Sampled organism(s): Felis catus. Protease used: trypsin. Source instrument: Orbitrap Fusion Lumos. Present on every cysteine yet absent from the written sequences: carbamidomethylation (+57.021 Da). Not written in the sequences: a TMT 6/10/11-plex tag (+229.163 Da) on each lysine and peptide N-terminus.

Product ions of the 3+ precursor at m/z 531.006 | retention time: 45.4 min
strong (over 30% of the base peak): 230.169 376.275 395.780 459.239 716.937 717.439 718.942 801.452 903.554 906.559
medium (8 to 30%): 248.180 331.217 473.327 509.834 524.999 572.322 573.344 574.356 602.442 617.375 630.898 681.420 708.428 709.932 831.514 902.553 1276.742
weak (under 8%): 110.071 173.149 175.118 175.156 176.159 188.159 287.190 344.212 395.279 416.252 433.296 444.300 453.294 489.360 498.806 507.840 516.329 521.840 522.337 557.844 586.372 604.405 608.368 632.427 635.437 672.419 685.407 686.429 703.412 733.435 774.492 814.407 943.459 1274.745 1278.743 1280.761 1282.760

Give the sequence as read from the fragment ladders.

The precursor ion at m/z 531.006 carries charge 3+, so its neutral mass is 1589.996 Da.

b fragments, read from the N-terminus, starting with one proton (1.007):
b1 331.217: +330.210 = T with the terminal +229.16
b2 444.300: +113.083 = L/I
b3 573.344: +129.044 = E
b4 686.429: +113.085 = L/I
b5 801.452: +115.023 = D
From: last b ion; to: whole peptide (MH+ - H2O); difference: 771.54 = residues not identified by this step

That gives TLELD[771.54 Da]; these steps do not settle the rest. Leu and Ile weigh the same, so both are written L.

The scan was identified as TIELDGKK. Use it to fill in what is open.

GK(tmt)K(tmt) weighs 771.537, for the gap of 771.54.
Calculated mass 1589.996 Da; observed 1589.996 Da.

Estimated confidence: 98%
Ions assigned: {"376.275": "y1", "395.780": "y3²⁺", "453.294": "y4²⁺", "509.834": "y5²⁺", "574.356": "y6²⁺", "630.898": "y7²⁺", "331.217": "b1", "444.300": "b2", "573.344": "b3", "686.429": "b4", "801.452": "b5", "608.368": "b7²⁺", "524.999": "p-H2O³⁺", "230.169": "whole tag"}